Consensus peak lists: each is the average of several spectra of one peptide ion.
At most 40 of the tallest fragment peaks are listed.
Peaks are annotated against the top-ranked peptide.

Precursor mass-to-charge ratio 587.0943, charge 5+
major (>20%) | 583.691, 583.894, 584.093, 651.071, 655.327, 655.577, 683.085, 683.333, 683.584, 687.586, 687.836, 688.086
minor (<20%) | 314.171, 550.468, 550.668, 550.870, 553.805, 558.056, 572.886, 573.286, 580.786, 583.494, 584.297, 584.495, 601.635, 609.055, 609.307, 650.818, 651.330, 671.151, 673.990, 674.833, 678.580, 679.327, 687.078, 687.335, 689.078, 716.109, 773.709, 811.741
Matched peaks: y9^2 = 573.286 | y15^3 = 673.990 | y18^3 = 773.709 | y22^5 = 572.886 | b3 = 314.171 | precursor-H2O^5 = 583.494 | precursor-NH3^5 = 583.691 | precursor-NH3^5 isotope = 583.894 | precursor-NH3^5 2nd isotope = 584.093 | precursor-NH3^5 3rd isotope = 584.297
Peptide candidates:
1) ALEWLADIWW[+15.9949]DDKKHYNPSLK[+15.9949]DR - 20%
2) ALEW[+15.9949]LADIWWDDKKHYNPSLK[+15.9949]DR - 20%
3) ALEWLADIW[+15.9949]WDDKKHYNPSLK[+15.9949]DR - 20%
Positional isomers that this scan does not fully resolve.

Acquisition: Fragmentation technique: HCD.